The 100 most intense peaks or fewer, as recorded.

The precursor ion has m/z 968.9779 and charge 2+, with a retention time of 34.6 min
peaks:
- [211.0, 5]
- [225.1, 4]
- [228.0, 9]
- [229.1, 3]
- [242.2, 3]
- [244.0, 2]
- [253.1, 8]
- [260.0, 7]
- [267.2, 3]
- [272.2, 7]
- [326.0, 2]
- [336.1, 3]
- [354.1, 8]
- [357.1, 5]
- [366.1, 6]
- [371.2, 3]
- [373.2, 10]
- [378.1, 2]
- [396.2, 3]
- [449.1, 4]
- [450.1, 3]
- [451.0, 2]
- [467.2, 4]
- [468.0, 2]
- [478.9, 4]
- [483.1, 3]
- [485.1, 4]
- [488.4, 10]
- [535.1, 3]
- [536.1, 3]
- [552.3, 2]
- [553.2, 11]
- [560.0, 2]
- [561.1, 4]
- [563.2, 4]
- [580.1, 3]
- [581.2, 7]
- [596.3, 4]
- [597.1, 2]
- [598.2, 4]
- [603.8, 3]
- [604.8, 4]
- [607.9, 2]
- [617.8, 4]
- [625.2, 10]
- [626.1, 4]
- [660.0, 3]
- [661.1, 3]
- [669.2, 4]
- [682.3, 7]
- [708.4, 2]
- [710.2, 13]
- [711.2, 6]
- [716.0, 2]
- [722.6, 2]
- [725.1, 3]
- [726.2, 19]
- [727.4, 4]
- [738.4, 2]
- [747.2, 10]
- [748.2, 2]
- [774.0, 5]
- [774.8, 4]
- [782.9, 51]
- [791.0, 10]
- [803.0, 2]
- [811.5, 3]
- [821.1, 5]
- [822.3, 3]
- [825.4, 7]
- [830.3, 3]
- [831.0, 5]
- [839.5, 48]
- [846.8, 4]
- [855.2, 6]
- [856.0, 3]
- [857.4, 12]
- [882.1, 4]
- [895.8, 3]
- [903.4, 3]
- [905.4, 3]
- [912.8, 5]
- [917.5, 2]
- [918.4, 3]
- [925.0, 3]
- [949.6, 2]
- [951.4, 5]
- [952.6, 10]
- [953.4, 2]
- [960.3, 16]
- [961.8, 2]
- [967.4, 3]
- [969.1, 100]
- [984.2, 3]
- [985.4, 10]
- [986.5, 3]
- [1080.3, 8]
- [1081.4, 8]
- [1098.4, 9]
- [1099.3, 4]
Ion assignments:
| m/z | ion |
|---|---|
| 211.0 | b2-NH3 |
| 228.0 | b2 |
| 260.0 | y2 |
| 357.1 | b3 |
| 373.2 | y3 |
| 488.4 | y4 |
| 553.2 | a5 |
| 563.2 | b5-H2O |
| 581.2 | b5 |
| 625.2 | y5 |
| 626.1 | y5 M+1 |
| 682.3 | a6 |
| 710.2 | b6 |
| 711.2 | b6 M+1 |
| 726.2 | y6 |
| 727.4 | y6 M+1 |
| 747.2 | y12^2+ |
| 782.9 | b13^2+ |
| 791.0 | y13^2+ |
| 821.1 | b7-H2O |
| 839.5 | b14^2+ or b7 |
| 857.4 | y7 |
| 960.3 | parent-H2O^2+ |
| 985.4 | y8 |
| 986.5 | y8 M+1 |
| 1080.3 | b9 |
| 1098.4 | y9 |
| 1099.3 | y9 M+1 |
Ranking:
1. LNESHEELQMTHDLLK	99%
Modifications: none | Precursor error: +2.7 ppm | Share of listed intensity explained: 47% | Bonds covered: 13 of 15 | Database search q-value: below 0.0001 | Protein match: Peptide chain release factor 2 (prfB, P28367) | Organism: Bacillus subtilis | Observed mass: 1935.941 Da

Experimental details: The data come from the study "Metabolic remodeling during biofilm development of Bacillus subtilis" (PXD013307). Species: Bacillus subtilis subsp. subtilis NCIB 3610 = ATCC 6051 = DSM 10. Experimental condition: strain: NCIB 3610; material: pellicle biofilm cells; time: 28 h. Proteins were subjected to digestion with trypsin. Precursor fragmentation: HCD. Fragment tolerance: 0.5 m/z.